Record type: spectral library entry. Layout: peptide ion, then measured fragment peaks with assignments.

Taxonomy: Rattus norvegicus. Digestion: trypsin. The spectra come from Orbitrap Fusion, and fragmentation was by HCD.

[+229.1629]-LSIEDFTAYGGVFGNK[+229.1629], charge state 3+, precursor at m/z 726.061
120.08 91 F immonium
136.08 61 Y immonium
221.09 9 internal YG
230.17 97 whole tag
231.11 12
235.11 8 internal AY
240.10 7
247.11 8
269.12 7
276.18 31
278.11 12 internal YGG
301.21 16
317.70 15
329.24 14
343.25 12 b1+
346.14 15
349.70 25
353.22 9
376.28 18 y1+
385.22 19
414.29 28
430.29 22 b2+
442.32 28
464.27 24
466.78 6
490.32 23 y2+
498.78 9
509.28 22
518.28 11
530.31 17 y3-NH3+
530.80 7
543.37 25 b3+
544.33 8
544.79 7
547.34 61 y3+
551.35 22
561.40 7
567.32 10
579.30 8
589.39 44
595.31 24
642.32 9
656.32 6
672.41 37 b4+
677.38 18 y4-NH3+
687.32 7
687.82 11
694.41 61 y4+
743.47 9
769.43 10 b5-H2O+
787.44 100 b5+
824.45 7
850.50 8 y6+
858.51 6
906.51 6 a6+
907.52 16 y7+
908.49 6
909.49 7
926.50 6
934.51 23 b6+
1017.55 23 b7-H2O+
1035.56 22 b7+
1088.58 11 b8-H2O+
1106.59 23 b8+
Est. probability: 99%

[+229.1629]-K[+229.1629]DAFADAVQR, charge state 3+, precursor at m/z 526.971
120.08 12 F immonium
143.12 3
154.06 5
158.09 5 y1-NH3+
173.15 2
175.12 27 y1+
186.15 3
188.16 3
191.12 4 internal AF-CO
219.11 2 internal AF
225.13 3
226.12 3
227.10 3
230.17 30 whole tag
247.20 4
252.10 3
258.11 2 internal ADA
268.14 8
269.12 6
280.22 8
286.15 12 y2-NH3+
294.22 3 b1++
302.73 2
303.18 5 y2+
315.74 15
334.14 5 internal DAF
351.23 3
351.73 50 b2++
373.25 3
387.25 15 b3++
405.18 5 internal DAFA
429.30 3
446.79 16
456.26 3 y4-NH3+
460.78 10 b4++
473.28 46 y4+
482.30 5
496.30 8 b5++
504.82 4
517.82 6
544.33 7
548.34 4
553.32 8
553.82 100 b6++
575.34 2
588.31 6 y5+
589.33 12 b7++
616.36 2
659.35 6 y6+
702.45 3 b2+
710.89 9
711.39 11
712.89 7
806.41 4 y7+
877.45 19 y8+
948.50 6
951.51 4
952.50 5
992.48 6 y9+
1106.62 6 b6+
1262.64 4
1264.64 6
1268.66 4
1270.66 4
Est. probability: 99%

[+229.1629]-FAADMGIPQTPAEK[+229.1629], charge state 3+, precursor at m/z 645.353
141.10 4 internal PA-CO
169.10 3 internal PA
181.10 2
184.11 2
185.09 2
198.12 9 internal PQ-CO
209.09 3
212.10 4 internal QT-H2O
213.09 4
226.12 42 internal PQ
230.11 3 internal QT
230.17 31 whole tag
248.18 6
264.13 2
281.16 2
283.14 5
292.13 2
299.17 2
309.16 2 internal PQT-H2O
310.14 4
327.17 17 internal PQT
337.21 12 y4++
349.24 5 a1+
376.28 25 y1+
377.24 15 b1+
378.73 3 y5-H2O++
387.73 2 y5++
406.21 3
420.28 4 a2+
433.75 3
448.28 16 b2+
482.77 2
487.31 3 y2-H2O+
491.32 2 a3+
496.27 2
505.32 25 y2+
519.31 10 b3+
533.33 2
536.34 2
547.32 2
562.36 3
576.36 25 y3+
603.87 2
606.32 2
633.34 3
634.34 76 b4+
672.41 3
673.41 80 y4+
721.35 2
730.43 5
737.39 4 a5+
756.45 2 y5-H2O+
765.38 28 b5+
774.46 18 y5+
776.43 2
778.41 2
794.41 4 a6+
821.40 4
822.40 100 b6+
885.49 4 y6-NH3+
902.51 2 y6+
907.49 19 a7+
935.49 16 b7+
999.57 7 y7+
Est. probability: 99%